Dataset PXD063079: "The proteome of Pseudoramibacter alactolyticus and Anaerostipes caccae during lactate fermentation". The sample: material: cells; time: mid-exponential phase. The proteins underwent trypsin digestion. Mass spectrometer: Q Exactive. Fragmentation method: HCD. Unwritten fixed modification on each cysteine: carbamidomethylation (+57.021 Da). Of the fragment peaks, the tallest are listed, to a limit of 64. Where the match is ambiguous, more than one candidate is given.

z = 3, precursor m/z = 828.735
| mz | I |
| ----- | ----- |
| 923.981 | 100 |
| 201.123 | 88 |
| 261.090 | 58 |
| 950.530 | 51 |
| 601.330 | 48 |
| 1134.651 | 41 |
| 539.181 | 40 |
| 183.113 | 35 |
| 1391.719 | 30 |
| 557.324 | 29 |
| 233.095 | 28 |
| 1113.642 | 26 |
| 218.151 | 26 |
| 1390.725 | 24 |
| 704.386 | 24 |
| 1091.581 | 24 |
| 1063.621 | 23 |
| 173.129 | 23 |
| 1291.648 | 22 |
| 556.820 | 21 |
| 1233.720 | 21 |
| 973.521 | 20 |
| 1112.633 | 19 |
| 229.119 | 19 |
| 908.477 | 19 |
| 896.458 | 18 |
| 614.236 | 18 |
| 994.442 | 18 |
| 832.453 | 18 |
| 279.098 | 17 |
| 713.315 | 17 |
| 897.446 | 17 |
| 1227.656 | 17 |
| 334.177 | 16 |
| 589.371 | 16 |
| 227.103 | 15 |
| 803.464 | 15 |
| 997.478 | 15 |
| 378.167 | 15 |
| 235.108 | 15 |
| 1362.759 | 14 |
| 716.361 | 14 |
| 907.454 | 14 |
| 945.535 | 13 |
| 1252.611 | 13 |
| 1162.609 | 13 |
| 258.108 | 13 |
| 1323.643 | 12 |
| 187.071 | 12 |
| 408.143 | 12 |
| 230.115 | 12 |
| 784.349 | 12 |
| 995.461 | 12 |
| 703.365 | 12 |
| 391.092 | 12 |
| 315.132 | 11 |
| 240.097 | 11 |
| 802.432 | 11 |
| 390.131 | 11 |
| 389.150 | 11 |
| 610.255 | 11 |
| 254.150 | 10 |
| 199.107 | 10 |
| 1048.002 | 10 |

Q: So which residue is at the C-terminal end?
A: Lysine, symbol K.

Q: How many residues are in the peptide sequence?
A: Residue count: 22.

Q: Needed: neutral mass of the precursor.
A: Multiplying (m/z − 1.00728) by 3 gives a neutral mass of 2483.183 Da.

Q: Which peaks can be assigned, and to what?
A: 589.37 is y5+, 704.39 is y6+, 803.46 is y7+, 950.53 is y8+, 1063.62 is y9+, 1134.65 is y10+, 1233.72 is y11+, 1362.76 is y12+, 923.98 is y17++, 973.52 is y18++, 261.09 is b2+, 539.18 is b4+, 233.10 is a2+, 378.17 is internal YDV, 390.13 is internal EYD-H2O, 408.14 is internal EYD

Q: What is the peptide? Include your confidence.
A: MEYDVPESGNEVAIFVDTVNKK (99%)

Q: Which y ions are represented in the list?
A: y5, y6, y7, y8, y9, y10, y11, y12, y17 and y18.

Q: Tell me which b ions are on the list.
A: b2 and b4.

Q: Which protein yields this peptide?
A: Tail sheath protein subtilisin-like domain-containing protein (ANACAC_00611, B0MAN6, Anaerostipes caccae), residues 148 to 169.

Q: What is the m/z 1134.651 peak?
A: m/z 1134.651 represents y10+, namely the last 10 residues (AIFVDTVNKK), charge 1+.